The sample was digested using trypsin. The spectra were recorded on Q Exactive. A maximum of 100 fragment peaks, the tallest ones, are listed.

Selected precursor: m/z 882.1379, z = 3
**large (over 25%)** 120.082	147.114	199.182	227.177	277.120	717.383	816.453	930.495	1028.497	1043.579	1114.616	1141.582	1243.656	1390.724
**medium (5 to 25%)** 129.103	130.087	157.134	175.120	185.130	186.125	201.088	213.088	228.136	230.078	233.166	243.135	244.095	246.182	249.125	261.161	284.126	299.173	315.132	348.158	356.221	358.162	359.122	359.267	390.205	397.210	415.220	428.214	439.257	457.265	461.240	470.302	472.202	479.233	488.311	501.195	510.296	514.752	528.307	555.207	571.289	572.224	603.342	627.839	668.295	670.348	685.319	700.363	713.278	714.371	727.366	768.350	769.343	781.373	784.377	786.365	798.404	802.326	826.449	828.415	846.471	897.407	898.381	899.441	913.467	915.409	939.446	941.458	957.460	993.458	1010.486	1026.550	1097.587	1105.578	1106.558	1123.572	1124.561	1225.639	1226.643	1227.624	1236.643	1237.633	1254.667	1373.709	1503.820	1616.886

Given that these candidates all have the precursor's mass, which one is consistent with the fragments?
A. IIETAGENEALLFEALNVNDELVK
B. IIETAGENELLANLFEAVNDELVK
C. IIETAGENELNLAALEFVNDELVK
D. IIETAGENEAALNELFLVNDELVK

IIETAGENEALLFEALNVNDELVK, candidate A. In terms of matched b and y ions, the counts are 24 for A, 16 for B, 14 for C and 16 for D.

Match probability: 0.99
Fragment ions: {"imm(F)": 120.082, "y1-H2O": 129.103, "y1-NH3": 130.087, "y1": 147.114, "int AL-CO": 157.134, "int AL": 185.130, "a2": 199.182, "int EA": 201.088, "b2": 227.177, "int LN": 228.136, "int ND": 230.078, "int LF-CO": 233.166, "int IE": 243.135, "int EN": 244.095, "y2": 246.182, "int FE-CO": 249.125, "int LF": 261.161, "int FE": 277.120, "int ALN": 299.173, "int NEA": 315.132, "int FEA": 348.158, "b3": 356.221, "int DEL": 358.162, "int NDE": 359.122, "y3": 359.267, "int LFE": 390.205, "int IETA": 415.220, "int NEAL": 428.214, "b4-H2O": 439.257, "b4": 457.265, "int LFEA": 461.240, "y4-H2O": 470.302, "y4": 488.311, "b5-H2O": 510.296, "b5": 528.307, "y5": 603.342, "y6-NH3": 700.363, "b7": 714.371, "y6": 717.383, "y7": 816.453, "b8": 828.415, "y8-NH3": 913.467, "y8": 930.495, "b9-H2O": 939.446, "b9": 957.460, "b10-H2O": 1010.486, "y9-NH3": 1026.550, "b10": 1028.497, "y9": 1043.579, "y10-NH3": 1097.587, "y10": 1114.616, "b11-H2O": 1123.572, "b11-NH3": 1124.561, "b11": 1141.582, "y11-NH3": 1226.643, "b12-NH3": 1237.633, "y11": 1243.656, "b12": 1254.667, "y12-NH3": 1373.709, "y12": 1390.724, "y13": 1503.820, "y14": 1616.886}